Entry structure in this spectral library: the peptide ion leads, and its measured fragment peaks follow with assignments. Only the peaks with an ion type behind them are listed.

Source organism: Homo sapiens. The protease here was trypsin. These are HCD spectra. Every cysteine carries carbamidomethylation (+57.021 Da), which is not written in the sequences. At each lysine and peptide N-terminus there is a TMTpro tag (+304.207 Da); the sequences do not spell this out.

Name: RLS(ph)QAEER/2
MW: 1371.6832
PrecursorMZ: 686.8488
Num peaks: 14
158.092 2 y1-NH3
175.119 10 y1
304.161 8 y2
305.214 2 intact tag
461.315 1 b1
504.239 1 y4
632.297 1 y5
637.858 100 p-H3PO4++
643.420 2 b3-H3PO4
678.334 1 p-NH3++
701.319 2 y6-H3PO4
814.403 2 y7-H3PO4
971.557 4 b6-H3PO4
1100.608 2 b7-H3PO4
Certainty: 99%

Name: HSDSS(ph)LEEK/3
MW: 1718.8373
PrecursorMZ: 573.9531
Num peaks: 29
175.071 4 SD-CO internal
203.066 7 SD internal
221.640 38 b1++
226.164 4 y1++
256.151 4 b2-H2O++
265.156 15 b2++
281.680 4 y2-H2O++
305.213 23 intact tag
313.664 22 b3-H2O++
322.670 100 b3++
357.180 11 b4-H2O++
366.186 18 b4++
400.696 59 b5-H3PO4++
414.278 18 a1
442.272 45 b1
451.319 87 y1
457.237 9 b6-H3PO4++
521.759 4 b7-H3PO4++
529.308 7 b2
562.351 21 y2-H2O
580.361 94 y2
644.331 58 b3
691.393 27 y3-H2O
709.404 67 y3
731.363 7 b4
800.384 27 b5-H3PO4
822.486 7 y4
891.509 5 y5-H3PO4
913.467 4 b6-H3PO4
Certainty: 95%

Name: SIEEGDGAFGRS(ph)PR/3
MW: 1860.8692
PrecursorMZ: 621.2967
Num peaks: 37
120.081 23 F immonium
158.092 4 y1-NH3
173.055 4 GD internal
175.119 36 y1
230.077 5 GDG internal
243.134 3 IE internal
254.161 4 y2-H2O
255.145 7 y2-NH3
272.171 100 y2
305.214 5 intact tag
341.193 6 y3-H3PO4
351.195 2 y6-H3PO4++
364.251 2 a1
392.246 19 b1
415.224 27 y8-H3PO4++
464.211 6 y8++
477.334 4 a2
487.318 3 b2-H2O
501.250 3 y10-H3PO4++
505.329 23 b2
554.314 3 y5-H3PO4
565.770 4 y11-H3PO4++
588.637 60 p-H3PO4+++
588.972 78 p-H3PO4+++ iso1
634.372 27 b3
701.382 5 y6-H3PO4
712.357 5 b11++
735.422 2 a4
746.870 32 b12-H3PO4++
747.371 33 b12-H3PO4++ iso1
763.414 9 b4
820.437 3 b5
829.440 8 y8-H3PO4
935.464 13 b6
992.485 5 b7
1001.487 3 y10-H3PO4
1063.524 5 b8
Certainty: 99%